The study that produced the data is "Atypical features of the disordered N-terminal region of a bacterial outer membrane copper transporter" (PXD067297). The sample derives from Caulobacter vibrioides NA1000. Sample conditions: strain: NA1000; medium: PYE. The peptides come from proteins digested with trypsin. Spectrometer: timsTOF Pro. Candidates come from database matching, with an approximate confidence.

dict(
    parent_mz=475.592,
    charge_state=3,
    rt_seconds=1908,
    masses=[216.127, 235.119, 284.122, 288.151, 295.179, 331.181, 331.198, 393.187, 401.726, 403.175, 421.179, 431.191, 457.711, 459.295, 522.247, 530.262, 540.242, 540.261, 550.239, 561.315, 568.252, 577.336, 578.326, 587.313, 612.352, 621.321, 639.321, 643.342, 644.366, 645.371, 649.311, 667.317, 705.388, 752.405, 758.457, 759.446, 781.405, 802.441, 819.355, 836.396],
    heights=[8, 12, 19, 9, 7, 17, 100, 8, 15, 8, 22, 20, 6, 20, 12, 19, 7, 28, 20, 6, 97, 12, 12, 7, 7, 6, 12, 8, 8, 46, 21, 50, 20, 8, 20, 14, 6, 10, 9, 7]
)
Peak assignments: 331.20 y3 +PSK | 459.30 y4 +K | 645.37 y5 +W | 758.46 y6 +L | 644.37 y11(2+) | 235.12 b2 +HP | 421.18 b4 +AD | 568.25 b5 +F | 667.32 b6 +V | 403.18 b4-18 | 550.24 b5-18 | 649.31 b6-18 | 587.31 b10-18(2+) | 393.19 a4 | 284.12 int(PAD) | 431.19 int(PADF) | 530.26 int(PADFV) | 643.34 int(PADFVL)
Potential peptides:
1) HPADFVLWKPSK (99%)
Intensity explained: 68%
Bond coverage: 8 of 11
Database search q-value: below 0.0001
Measured neutral mass: 1423.754 Da
Residues the ladder does not order: A3-D4, P10-K12